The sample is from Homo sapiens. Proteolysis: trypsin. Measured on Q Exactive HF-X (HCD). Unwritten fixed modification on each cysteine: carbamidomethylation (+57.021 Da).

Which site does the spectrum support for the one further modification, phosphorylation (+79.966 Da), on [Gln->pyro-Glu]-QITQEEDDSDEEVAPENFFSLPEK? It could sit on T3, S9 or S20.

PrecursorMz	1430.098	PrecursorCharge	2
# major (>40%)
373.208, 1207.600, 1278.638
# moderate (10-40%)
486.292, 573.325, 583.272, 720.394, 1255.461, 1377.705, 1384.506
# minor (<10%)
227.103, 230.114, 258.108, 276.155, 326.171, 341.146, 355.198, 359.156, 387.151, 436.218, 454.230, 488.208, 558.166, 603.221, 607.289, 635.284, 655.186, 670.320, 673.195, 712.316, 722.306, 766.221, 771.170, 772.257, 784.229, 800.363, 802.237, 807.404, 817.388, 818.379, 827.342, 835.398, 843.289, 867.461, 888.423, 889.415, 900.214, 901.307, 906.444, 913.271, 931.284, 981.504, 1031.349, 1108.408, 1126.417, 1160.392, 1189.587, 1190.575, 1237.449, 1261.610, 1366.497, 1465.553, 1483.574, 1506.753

Placement on S9 fits b4 at 454.230, b5 at 583.272 and b6 at 712.316; placement on T3 does not. The signal assigned to y5 at 573.325, y10 at 1207.600 and y11 at 1278.638 is compatible with S9 and not with S20. The modified site is S9, giving [Gln->pyro-Glu]-QITQEEDDS[Phospho]DEEVAPENFFSLPEK.

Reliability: 99%
Peak identities:
276.155	y2
373.208	y3
486.292	y4
573.325	y5
720.394	y6
867.461	y7
981.504	y8
1207.600	y10
1278.638	y11
1377.705	y12
1506.753	y13
326.171	b3
454.230	b4
583.272	b5
712.316	b6
827.342	b7
355.198	y3-H2O
1189.587	y10-H2O
1190.575	y10-NH3
1261.610	y11-NH3
436.218	b4-H2O
1126.417	b10-H3PO4
1255.461	b11-H3PO4
1384.506	b12-H3PO4
1483.574	b13-H3PO4
227.103	int(PE)
230.114	int(TQ)
258.108	int(QE)
341.146	int(PEN)
359.156	int(TQE)
387.151	int(QEE)
635.284	int(PENFF)